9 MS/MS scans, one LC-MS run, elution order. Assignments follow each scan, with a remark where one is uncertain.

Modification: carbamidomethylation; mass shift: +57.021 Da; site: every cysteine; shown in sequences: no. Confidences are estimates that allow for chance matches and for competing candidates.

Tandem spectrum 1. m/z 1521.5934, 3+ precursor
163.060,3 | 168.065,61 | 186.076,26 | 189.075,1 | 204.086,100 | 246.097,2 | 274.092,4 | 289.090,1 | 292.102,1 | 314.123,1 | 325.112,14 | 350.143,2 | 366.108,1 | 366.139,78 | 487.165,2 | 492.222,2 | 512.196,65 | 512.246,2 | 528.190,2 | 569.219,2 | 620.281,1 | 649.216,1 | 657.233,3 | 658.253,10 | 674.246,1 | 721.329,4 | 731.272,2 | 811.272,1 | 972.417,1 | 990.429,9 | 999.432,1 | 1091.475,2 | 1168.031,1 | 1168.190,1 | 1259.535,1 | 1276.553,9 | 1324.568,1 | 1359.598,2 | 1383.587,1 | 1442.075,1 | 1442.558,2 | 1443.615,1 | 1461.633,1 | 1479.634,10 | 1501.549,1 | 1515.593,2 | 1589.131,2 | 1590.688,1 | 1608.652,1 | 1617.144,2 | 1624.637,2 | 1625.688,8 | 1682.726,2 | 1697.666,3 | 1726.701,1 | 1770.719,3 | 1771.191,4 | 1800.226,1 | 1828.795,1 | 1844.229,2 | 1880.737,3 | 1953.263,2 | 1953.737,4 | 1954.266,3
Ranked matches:
  N[Glycan:HexNAc7Hex7Fuc1NeuAc2]ATPGDTGAGCQK picked at isotope +2 (0.90)
Assigned peaks:
ion	m/z
ox HexNAc	204.086
ox HexHexNAc	366.139
ox HexHexNAcFuc	512.196
ox HexNAc-2H2O	168.065
ox HexNAc-H2O	186.076
Y1	1479.634
Y0	1276.553
y_10	990.429
Y1+Fuc	1625.688
y_7	721.329
ox NeuAc-H2O	274.092
ox HexHexNAcNeuAc	657.233
Y2	1682.726
ox Hex2HexNAc	528.190
y_11	1091.475
y_4	492.222
y_6	620.281
ox NeuAc	292.102
y_10-H2O	972.417

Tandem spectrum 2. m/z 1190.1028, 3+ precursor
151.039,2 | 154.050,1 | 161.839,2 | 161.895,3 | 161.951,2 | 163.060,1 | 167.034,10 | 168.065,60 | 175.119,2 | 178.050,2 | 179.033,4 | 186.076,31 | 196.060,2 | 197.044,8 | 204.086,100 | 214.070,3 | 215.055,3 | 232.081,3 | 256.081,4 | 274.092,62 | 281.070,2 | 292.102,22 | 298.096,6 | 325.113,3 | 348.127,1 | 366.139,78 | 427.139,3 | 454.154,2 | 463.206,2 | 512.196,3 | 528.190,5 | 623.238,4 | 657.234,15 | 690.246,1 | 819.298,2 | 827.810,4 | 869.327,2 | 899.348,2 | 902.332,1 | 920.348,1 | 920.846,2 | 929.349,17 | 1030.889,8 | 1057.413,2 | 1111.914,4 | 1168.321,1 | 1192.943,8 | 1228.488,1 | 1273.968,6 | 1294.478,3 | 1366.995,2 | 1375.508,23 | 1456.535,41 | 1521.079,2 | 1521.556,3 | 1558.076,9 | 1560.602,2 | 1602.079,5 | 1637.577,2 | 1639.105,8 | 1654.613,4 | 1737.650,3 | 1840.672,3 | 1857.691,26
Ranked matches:
  CHEGNGTFECGACR carrying about 1914 Da of N-glycan of unsettled composition (0.90)
Assigned peaks:
ion	m/z
ox HexNAc	204.086
ox HexHexNAc	366.139
ox NeuAc-H2O	274.092
ox HexNAc-2H2O	168.065
ox HexNAc-H2O	186.076
Y1	1857.691
ox NeuAc	292.102
Y1²⁺	929.349
ox HexHexNAcNeuAc	657.234
Y4²⁺	1192.943
Y2²⁺	1030.889
b_2	298.096
Y5²⁺	1273.968
ox Hex2HexNAc	528.190
Y3²⁺	1111.914
Y0	1654.613
Y0²⁺	827.810
y_5	623.238
b_3	427.139
b_3²⁺	214.070
y_7	899.348
y_4	463.206
y_9	1057.413
y_1	175.119
y_11	1228.488

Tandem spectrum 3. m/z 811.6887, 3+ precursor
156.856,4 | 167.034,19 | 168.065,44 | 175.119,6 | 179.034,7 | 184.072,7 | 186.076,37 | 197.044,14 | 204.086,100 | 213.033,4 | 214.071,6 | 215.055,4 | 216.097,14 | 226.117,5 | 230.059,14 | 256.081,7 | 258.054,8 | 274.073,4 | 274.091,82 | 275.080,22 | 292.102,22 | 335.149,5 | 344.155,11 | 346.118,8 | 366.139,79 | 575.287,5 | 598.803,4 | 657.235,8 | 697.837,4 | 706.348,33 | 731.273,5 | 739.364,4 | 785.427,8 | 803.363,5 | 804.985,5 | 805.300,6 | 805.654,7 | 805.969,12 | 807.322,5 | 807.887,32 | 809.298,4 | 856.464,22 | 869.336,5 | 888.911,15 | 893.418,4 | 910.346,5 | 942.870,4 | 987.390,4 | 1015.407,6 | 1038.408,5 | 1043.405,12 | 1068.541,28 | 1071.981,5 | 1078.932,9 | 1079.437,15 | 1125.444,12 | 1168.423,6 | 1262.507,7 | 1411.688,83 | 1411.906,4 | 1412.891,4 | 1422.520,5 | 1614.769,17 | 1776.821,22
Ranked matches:
  SQQPDAPLGTGANR with O-linked sugar of composition HexNAc2Hex2NeuAc1 (+1021.360 Da) (unlocalised) (0.90)
Assigned peaks:
ion	m/z
ox HexNAc	204.086
Y0	1411.688
ox NeuAc-H2O	274.091
ox HexHexNAc	366.139
ox HexNAc-2H2O	168.065
ox HexNAc-H2O	186.076
Y0²⁺	706.348
Y1²⁺	807.887
y_11	1068.541
ox NeuAc	292.102
y_9	856.464
Y1	1614.769
b_2	216.097
b_3	344.155
y_8	785.427
ox HexHexNAcNeuAc	657.235
y_1	175.119
y_6	575.287
QP internal	226.117
y_12²⁺	598.803

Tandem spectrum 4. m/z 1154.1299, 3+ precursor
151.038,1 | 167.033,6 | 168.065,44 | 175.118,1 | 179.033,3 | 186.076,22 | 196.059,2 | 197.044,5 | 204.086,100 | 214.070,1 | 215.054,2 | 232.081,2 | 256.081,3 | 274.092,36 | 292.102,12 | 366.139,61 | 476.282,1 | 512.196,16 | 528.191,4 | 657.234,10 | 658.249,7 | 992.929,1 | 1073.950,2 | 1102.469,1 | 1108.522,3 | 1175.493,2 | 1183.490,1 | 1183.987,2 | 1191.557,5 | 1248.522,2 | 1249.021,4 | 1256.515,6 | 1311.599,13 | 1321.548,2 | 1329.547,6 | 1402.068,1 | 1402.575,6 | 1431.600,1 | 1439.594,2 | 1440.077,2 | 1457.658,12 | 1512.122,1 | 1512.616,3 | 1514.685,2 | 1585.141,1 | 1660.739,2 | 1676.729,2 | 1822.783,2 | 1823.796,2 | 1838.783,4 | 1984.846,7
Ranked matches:
  GCMAN[Glycan:HexNAc4Hex5Fuc1NeuAc2]VTVTR picked at isotope +1 (0.90)
Assigned peaks:
ion	m/z
ox HexNAc	204.086
ox HexHexNAc	366.139
ox HexNAc-2H2O	168.065
ox NeuAc-H2O	274.092
ox HexNAc-H2O	186.076
ox HexHexNAcFuc	512.196
Y1	1311.599
ox NeuAc	292.102
Y1+Fuc	1457.658
ox HexHexNAcNeuAc	657.234
Y4	1838.783
ox Hex2HexNAc	528.191
Y0	1108.522
Y2	1514.685
Y2+Fuc	1660.739
Y3	1676.729
y_1	175.118
y_4	476.282

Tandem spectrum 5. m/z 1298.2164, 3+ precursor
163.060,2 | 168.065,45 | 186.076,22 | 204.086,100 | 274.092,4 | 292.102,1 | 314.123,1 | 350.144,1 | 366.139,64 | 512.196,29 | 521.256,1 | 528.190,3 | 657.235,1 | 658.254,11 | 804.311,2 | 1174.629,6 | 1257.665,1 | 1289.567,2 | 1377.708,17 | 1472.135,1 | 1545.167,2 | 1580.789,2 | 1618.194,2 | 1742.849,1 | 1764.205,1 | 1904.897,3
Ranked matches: no confident match

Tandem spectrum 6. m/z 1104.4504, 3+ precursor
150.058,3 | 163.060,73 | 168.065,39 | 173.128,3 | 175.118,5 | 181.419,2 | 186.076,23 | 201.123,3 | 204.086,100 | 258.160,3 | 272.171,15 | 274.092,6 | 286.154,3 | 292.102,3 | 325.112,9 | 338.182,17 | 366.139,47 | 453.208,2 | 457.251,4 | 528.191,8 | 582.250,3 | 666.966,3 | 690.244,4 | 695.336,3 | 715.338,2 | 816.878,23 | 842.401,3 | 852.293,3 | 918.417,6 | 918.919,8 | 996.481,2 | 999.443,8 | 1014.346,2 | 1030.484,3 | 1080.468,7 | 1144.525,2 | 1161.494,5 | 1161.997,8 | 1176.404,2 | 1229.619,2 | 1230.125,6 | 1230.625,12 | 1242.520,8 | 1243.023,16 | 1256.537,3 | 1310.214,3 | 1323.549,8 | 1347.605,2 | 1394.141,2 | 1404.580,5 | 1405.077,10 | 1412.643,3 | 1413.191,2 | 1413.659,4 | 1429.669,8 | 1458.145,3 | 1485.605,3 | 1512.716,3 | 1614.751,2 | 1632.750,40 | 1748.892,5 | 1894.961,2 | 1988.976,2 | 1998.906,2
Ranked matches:
  VWNSTFIEDYR plus an N-glycan near 1882 Da; its composition is open (0.90)
Assigned peaks:
ion	m/z
ox HexNAc	204.086
ox HexHexNAc	366.139
Y1	1632.750
ox HexNAc-2H2O	168.065
ox HexNAc-H2O	186.076
Y1²⁺	816.878
y_2	338.182
ox Hex2HexNAc	528.191
Y5²⁺ M+1	1161.997
Y2²⁺ M+1	918.919
Y0	1429.669
Y3²⁺	999.443
Y4²⁺	1080.468
Y2²⁺	918.417
ox NeuAc-H2O	274.092
Y5²⁺	1161.494
y_1	175.118
y_4	582.250
b_2	286.154
y_8	1030.484
y_6	842.401
ox NeuAc	292.102
a_2	258.160
y_5	695.336
y_9	1144.525
Y0²⁺	715.338
y_3	453.208

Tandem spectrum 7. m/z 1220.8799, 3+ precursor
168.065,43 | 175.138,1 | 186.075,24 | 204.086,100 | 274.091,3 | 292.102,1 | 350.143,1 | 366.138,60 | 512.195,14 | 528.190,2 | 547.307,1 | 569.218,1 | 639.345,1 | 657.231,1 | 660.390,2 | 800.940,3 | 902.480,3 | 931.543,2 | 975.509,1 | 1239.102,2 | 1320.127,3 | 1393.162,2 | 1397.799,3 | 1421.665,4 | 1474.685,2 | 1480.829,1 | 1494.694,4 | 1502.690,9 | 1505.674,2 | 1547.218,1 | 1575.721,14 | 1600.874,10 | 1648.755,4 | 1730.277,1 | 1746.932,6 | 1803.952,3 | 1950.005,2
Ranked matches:
  VPGN[Glycan:HexNAc5Hex5Fuc1NeuAc1]VTAVLGETLK (0.90)
Assigned peaks:
ion	m/z
ox HexNAc	204.086
ox HexHexNAc	366.138
ox HexNAc-2H2O	168.065
ox HexNAc-H2O	186.075
ox HexHexNAcFuc	512.195
Y1	1600.874
Y1+Fuc	1746.932
Y0	1397.799
ox NeuAc-H2O	274.091
Y2²⁺	902.480
Y2	1803.952
Y1²⁺	800.940
ox Hex2HexNAc	528.190
y_9	931.543
y_6	660.390
Y2+Fuc	1950.005
Y2+Fuc²⁺	975.509
ox NeuAc	292.102
y_5	547.307
ox HexHexNAcNeuAc	657.231
b_7	639.345

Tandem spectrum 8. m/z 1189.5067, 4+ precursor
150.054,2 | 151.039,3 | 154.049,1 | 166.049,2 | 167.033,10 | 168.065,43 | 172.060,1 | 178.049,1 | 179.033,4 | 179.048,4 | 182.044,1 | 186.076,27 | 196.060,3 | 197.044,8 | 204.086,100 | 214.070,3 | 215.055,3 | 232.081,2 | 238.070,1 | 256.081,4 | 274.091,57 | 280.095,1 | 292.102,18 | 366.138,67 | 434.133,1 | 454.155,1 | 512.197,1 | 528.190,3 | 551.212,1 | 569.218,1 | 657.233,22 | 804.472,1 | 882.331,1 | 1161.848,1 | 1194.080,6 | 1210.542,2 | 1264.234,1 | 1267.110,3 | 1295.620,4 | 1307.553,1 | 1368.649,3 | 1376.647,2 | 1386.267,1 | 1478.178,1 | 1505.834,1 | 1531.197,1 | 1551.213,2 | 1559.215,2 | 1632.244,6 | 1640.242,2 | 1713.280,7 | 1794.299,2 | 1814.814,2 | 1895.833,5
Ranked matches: unassigned

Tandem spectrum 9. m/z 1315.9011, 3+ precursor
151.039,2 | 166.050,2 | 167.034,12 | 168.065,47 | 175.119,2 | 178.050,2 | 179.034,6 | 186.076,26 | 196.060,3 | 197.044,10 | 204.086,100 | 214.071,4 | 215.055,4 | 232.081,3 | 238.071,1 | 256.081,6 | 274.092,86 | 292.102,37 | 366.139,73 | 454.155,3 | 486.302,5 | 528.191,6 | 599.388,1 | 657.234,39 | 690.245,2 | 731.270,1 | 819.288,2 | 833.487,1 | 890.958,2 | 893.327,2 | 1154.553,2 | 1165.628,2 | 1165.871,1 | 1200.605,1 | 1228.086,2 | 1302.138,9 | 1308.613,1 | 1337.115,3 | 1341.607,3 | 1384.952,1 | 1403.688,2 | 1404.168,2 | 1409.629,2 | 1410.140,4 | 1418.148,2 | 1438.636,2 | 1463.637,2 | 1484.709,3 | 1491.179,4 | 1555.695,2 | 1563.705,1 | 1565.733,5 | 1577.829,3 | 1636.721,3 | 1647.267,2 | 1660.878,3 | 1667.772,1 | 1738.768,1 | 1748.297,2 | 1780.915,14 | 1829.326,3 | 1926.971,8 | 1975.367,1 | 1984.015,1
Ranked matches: unknown

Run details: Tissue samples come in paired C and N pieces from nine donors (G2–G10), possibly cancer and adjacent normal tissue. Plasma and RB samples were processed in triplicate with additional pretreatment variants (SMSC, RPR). The protease used was trypsin. Frag. method: HCD.